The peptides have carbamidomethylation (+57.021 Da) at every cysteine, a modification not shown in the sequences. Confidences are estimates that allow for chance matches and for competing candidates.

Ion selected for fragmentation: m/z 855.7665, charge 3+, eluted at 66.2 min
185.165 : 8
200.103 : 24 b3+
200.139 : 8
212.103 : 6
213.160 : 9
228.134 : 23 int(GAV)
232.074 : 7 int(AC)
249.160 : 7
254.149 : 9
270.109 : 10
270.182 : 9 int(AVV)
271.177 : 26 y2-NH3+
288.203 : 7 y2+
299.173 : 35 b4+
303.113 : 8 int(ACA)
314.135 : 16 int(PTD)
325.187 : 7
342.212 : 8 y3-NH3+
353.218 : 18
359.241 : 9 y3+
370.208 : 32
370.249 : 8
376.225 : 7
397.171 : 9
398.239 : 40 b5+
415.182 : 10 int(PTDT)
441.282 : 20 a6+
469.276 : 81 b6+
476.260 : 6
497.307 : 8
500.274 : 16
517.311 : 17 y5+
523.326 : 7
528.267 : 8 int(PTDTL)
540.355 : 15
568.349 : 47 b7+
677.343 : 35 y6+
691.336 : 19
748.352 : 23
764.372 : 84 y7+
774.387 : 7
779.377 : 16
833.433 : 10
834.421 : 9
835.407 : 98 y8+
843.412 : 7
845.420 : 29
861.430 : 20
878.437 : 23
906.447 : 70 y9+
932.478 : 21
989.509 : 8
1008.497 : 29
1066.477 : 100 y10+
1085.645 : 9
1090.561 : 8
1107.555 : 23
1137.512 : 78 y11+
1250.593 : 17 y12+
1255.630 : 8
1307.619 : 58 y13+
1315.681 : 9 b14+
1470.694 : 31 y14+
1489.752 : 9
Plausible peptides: {"AGAVVAVPTDTLYGLACAASCSAALR": "99%"}
PTMs: only the fixed ones
Chemical formula: C109H181N31O36S2
Mass error: +1.9 ppm
Backbone bonds with an ion: 17 of 25
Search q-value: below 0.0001
Species: Homo sapiens
Precursor neutral mass: 2564.278 Da

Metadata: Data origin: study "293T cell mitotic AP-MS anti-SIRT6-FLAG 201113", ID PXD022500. The sample was taken from Homo sapiens. The peptides come from proteins digested with trypsin. Run on Q Exactive HF, fragmented with HCD.